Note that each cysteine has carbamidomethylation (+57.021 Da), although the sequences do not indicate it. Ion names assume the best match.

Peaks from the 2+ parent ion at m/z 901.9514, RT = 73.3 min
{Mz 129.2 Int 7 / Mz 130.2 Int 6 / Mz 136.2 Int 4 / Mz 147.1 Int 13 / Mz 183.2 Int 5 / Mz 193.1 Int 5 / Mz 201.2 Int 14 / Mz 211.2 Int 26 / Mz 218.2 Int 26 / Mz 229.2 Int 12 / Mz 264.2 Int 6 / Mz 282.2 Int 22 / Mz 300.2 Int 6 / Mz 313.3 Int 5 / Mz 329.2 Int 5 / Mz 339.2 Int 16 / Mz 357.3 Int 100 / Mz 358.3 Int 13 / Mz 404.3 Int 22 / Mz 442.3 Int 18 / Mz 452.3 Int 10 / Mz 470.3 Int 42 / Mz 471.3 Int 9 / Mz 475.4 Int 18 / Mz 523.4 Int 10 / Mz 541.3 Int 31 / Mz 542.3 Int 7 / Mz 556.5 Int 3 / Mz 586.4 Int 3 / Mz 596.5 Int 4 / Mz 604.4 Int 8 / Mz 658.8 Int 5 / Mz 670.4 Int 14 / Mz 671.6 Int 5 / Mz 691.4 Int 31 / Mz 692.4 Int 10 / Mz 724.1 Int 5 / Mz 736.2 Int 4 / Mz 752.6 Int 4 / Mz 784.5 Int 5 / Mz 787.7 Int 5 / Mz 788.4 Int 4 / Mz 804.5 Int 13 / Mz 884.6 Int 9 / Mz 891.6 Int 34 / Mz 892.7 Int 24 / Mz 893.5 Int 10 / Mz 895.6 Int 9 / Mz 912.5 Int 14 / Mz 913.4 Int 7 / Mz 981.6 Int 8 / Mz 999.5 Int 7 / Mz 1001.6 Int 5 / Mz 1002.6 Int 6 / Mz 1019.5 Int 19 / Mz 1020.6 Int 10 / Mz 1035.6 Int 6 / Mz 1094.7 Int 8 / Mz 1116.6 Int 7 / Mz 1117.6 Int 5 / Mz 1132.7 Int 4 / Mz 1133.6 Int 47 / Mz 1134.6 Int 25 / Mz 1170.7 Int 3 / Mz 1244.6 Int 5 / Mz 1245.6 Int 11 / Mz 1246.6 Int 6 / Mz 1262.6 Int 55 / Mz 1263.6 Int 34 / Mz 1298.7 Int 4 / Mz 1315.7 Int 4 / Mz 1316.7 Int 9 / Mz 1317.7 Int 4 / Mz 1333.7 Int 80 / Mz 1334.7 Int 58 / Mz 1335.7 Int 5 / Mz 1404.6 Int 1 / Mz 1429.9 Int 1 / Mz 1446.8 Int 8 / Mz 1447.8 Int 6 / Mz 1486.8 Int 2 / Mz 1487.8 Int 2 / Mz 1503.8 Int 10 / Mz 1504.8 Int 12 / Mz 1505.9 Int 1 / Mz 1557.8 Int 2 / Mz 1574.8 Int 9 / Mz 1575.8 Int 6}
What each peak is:
147.1	y1+
218.2	y2+
404.3	y3+
475.4	y4+
604.4	y5+
691.4	y6+
804.5	y7+
891.6	y8+
1019.5	y9+
1133.6	y10+
1262.6	y11+
1333.7	y12+
1446.8	y13+
724.1	y13++
1503.8	y14+
752.6	y14++
1574.8	y15+
229.2	b2+
300.2	b3+
357.3	b4+
470.3	b5+
541.3	b6+
670.4	b7+
784.5	b8+
912.5	b9+
999.5	b10+
129.2	y1-H2O+
586.4	y5-H2O+
1001.6	y9-H2O+
1002.6	y9-NH3+
1116.6	y10-NH3+
1244.6	y11-H2O+
1245.6	y11-NH3+
1315.7	y12-H2O+
1316.7	y12-NH3+
1486.8	y14-NH3+
211.2	b2-H2O+
282.2	b3-H2O+
339.2	b4-H2O+
452.3	b5-H2O+
523.4	b6-H2O+
981.6	b10-H2O+
1094.7	b11-H2O+
329.2	a4+
442.3	a5+
201.2	a2+ or y2-NH3+
358.3	b4+ iso1
471.3	b5+ iso1
542.3	b6+ iso1
671.6	b7+ iso1
692.4	y6+ iso1
892.7	y8+ iso1
913.4	b9+ iso1
1020.6	y9+ iso1
1117.6	y10-NH3+ iso1
1134.6	y10+ iso1
1246.6	y11-NH3+ iso1
1263.6	y11+ iso1
1317.7	y12-NH3+ iso1
1334.7	y12+ iso1
1447.8	y13+ iso1
1487.8	y14-NH3+ iso1
1504.8	y14+ iso1
1575.8	y15+ iso1
Likeliest peptide: (+42.01)-VSAGLAENQSLSEAWAK (medium, 65%)

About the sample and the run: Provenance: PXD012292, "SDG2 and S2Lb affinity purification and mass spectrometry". The material is from Arabidopsis thaliana. Affinity purification-mass spectrometry was used to identify proteins interacting with the Arabidopsis histone H3K4 methyltransferase SDG2 and the COMPASS-like subunit S2Lb. Immunoprecipitates from myc-SDG2 and S2Lb-GFP expressing seedlings were compared with wild-type seedling controls across biological replicates. The sample: material: seedlings; time: 10 days old. The protease used was trypsin. The mass spectrometer was Orbitrap Fusion. Fragment tolerance: 0.5 m/z.